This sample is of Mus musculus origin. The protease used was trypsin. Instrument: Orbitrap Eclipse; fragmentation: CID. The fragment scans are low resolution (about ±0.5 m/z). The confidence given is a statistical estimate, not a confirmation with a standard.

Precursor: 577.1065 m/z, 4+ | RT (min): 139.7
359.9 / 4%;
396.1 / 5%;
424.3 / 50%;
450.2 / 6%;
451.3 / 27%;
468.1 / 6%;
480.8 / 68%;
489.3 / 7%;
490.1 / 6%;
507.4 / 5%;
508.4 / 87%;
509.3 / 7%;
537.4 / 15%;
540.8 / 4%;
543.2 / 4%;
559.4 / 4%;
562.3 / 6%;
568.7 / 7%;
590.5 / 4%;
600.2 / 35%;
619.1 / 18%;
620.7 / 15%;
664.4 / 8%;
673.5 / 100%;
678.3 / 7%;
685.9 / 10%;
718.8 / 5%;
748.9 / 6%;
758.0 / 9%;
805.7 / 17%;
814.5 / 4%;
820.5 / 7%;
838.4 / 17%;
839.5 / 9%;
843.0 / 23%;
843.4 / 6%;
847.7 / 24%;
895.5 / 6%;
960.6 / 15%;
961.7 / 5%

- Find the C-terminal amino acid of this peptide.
  Residue: lysine (K).

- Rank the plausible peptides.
  [TMTpro]-AITQELPSLLGSIGLGK[TMTpro] (prob. 99%)

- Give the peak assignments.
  {"451.3": "y1", "508.4": "y2", "673.5": "y11++", "489.3": "b2", "590.5": "b3", "424.3": "b5++", "960.6": "b6", "480.8": "b6++", "685.9": "b10++", "758.0": "b12++", "814.5": "b13++", "843.0": "b14++", "664.4": "y11-H2O++", "620.7": "b9-H2O++", "748.9": "b12-H2O++", "805.7": "b13-H2O++", "509.3": "y2 iso1", "961.7": "b6 iso1"}

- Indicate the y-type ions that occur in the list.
  y1, y2 and y11.

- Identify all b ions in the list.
  b2, b3, b5, b6, b10, b12, b13 and b14.

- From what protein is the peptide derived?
  Sarcalumenin (Srl, Q7TQ48), residues 433 to 449.